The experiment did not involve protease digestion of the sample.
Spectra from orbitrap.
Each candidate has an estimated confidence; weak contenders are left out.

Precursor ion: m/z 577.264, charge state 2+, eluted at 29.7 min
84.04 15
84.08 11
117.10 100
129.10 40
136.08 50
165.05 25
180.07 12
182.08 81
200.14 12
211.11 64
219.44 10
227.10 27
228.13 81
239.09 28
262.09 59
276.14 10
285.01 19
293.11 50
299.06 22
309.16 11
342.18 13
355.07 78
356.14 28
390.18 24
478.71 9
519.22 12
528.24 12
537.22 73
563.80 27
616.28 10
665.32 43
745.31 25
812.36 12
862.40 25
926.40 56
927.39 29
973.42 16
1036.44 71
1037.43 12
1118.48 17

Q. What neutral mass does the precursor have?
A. Result 1152.513 Da; calc: (m/z − 1.00728) × 2.

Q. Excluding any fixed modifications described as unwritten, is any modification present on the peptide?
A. Yes. To be listed: oxidation on M4.

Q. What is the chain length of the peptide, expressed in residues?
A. Its length is 9 residues.

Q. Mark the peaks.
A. {"imm. E-H2O": 84.04, "imm. K-NH3": 84.08, "imm. Y": 136.08, "y1": 182.08, "a2": 200.14, "b2-NH3": 211.11, "int. PE": 227.10, "b2": 228.13, "int. NM[+15.9949]": 262.09, "int. M[+15.9949]K": 276.14, "y2-H2O": 293.11, "b5(2+)": 309.16, "b3": 342.18, "int. NM[+15.9949]K": 390.18, "y8-NH3(2+)": 519.22, "y4": 537.22, "y5": 665.32, "y7-CH4SO": 862.40, "y7": 926.40, "y8-H2O": 1036.44, "y8-NH3": 1037.43}

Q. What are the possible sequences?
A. VQNM[+15.9949]KPEEY (confident)

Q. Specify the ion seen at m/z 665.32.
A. m/z: 665.32 | Ion: y5 | Description: the last 5 residues (KPEEY), charge 1+

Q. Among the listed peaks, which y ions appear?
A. y1, y4, y5 and y7.

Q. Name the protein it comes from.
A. Interferon-induced helicase C domain-containing protein 1 (IFIH1, Q9BYX4), residues 861 to 869.